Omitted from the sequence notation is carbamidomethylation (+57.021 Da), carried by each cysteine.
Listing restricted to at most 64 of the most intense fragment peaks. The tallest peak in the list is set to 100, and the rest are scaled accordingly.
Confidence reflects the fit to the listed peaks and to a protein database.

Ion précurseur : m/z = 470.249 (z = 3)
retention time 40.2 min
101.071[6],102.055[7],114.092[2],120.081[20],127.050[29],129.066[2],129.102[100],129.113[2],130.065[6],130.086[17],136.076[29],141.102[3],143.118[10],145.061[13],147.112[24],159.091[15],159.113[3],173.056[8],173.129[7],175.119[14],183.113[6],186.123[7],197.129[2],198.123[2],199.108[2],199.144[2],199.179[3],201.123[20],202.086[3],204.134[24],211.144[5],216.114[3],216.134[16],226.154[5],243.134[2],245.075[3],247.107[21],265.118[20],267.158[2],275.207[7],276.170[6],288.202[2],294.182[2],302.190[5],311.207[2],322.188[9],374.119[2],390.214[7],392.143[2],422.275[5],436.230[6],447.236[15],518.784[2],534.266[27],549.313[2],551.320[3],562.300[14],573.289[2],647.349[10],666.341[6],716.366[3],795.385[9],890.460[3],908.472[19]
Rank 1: GDISKLEDEFKK
Assignment confidence: very high
Theoretical neutral mass: 1407.7246 Da | Bonds covered: 10 of 11 | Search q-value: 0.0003 | From protein: ABC transporter domain-containing protein (PHATRDRAFT_27838, B7G0T6) | Organism: Phaeodactylum tricornutum | Measured neutral mass: 1407.725 Da | Order not shown by the fragments: G1-D2
Fragment ions:
* 147.112 = y1
* 275.207 = y2
* 422.275 = y3
* 551.320 = y4
* 666.341 = y5
* 795.385 = y6
* 908.472 = y7
* 518.784 = y8^2
* 562.300 = y9^2
* 173.056 = b2
* 129.102 = y1-H2O
* 130.086 = y1-NH3
* 267.158 = y4-H2O^2
* 890.460 = y7-H2O
* 145.061 = a2
* 374.119 = internal-EDE
* 392.143 = internal-DEF
* 102.055 = immonium E
* 120.081 = immonium F

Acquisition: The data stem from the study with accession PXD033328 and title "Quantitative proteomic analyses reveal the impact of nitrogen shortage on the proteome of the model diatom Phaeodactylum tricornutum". Sample organism: Phaeodactylum tricornutum. Conditions of this sample: strain: Pt1 CCMP2561; material: cells; time: 7 days. enzyme=trypsin. The instrument was Q Exactive HF, and the fragmentation method was HCD.